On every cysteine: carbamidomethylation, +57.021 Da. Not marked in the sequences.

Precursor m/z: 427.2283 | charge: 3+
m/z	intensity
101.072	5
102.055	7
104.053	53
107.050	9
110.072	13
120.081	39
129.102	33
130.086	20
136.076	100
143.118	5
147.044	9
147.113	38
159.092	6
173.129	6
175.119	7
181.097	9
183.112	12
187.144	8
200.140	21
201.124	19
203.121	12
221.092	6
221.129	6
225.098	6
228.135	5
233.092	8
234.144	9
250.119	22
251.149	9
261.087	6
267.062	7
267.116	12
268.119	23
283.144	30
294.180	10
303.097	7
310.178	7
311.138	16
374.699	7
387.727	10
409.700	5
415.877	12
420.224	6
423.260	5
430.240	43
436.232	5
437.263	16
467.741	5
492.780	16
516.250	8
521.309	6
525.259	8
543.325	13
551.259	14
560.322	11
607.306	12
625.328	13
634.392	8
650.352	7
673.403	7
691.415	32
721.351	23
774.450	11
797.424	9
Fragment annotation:
- y1, 147.11
- y2, 310.18
- y3, 423.26
- y4, 560.32
- y5, 673.40
- y6, 774.45
- y6^2, 387.73
- y7^2, 437.26
- y1-H2O, 129.10
- y1-NH3, 130.09
- y8-H2O^2, 492.78
- b2-NH3, 261.09
- a2, 250.12
- imm. E, 102.06
- imm. H, 110.07
- imm. Y, 136.08
Putative peptide: NYEVTIHLYK
Match confidence: 0.99
Formula: C60H90N14O17 | Cleavages seen: 7 of 9 | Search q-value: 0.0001 | Protein: CS domain-containing protein (PSYICH_LOCUS5678, A0A9P0CSV0) | Order taken from the database: N1-E3

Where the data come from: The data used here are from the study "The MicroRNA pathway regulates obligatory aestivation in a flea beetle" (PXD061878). The analysed material came from Psylliodes chrysocephalus. Sample details: material: whole body, adult females (pool of 4). Protease: trypsin. Spectra from Q Exactive, fragmentation method HCD.